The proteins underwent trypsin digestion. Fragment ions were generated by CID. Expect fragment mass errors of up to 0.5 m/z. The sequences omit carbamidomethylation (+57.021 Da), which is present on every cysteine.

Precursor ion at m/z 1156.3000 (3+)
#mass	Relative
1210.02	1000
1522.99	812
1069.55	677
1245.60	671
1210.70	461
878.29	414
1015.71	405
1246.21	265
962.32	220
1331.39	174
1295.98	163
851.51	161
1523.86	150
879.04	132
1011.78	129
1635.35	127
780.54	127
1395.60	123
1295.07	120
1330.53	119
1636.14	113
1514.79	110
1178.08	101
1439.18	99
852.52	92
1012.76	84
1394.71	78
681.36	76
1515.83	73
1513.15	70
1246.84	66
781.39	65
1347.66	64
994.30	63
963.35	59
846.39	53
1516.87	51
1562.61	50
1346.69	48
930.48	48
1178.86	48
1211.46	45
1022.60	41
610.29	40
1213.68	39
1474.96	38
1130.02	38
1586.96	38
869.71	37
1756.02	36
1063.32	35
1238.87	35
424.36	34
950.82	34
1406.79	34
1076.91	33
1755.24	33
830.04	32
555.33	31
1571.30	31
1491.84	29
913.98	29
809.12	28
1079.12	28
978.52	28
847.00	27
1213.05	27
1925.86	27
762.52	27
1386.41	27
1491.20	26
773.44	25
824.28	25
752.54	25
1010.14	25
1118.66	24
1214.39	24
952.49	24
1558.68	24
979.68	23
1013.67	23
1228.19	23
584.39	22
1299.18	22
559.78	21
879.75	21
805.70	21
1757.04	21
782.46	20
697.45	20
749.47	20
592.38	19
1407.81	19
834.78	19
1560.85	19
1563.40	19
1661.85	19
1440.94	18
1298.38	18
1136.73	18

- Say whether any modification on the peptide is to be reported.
  Yep: oxidation on M29.

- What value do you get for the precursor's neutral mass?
  Result 3465.878 Da; calc: (m/z − 1.00728) × 3.

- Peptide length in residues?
  Residues: 36.

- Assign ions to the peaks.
  584.39: y(6) | 681.36: y(7) +P | 1560.85: y(15) | 878.29: y(17)^2 +PP | 962.32: y(19)^2 +PA | 1011.78: y(20)^2 +V | 1210.02: y(24)^2 | 1295.07: y(26)^2 +VA | 1330.53: y(27)^2 +A | 1394.71: y(28)^2 +E | 1635.35: y(34)^2 | 424.36: b(5) | 592.38: b(7) +PA | 978.52: b(11) | 1228.19: b(26)^2 | 851.51: a(10) | 1245.60: b(14) or y(25)^2

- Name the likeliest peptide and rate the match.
  VVPGAPASEAVAPVAEVPAPPPPKPEPSM[Oxidation]PPAAVVK
ID confidence: high, 99%

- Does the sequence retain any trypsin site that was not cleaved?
  It has none.

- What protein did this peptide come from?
  Hypothetical abductin-like protein (Bd0834, Q6MPL5, Bdellovibrio bacteriovorus), residues 104 to 139.

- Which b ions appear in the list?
  b5, b7, b11 and b26.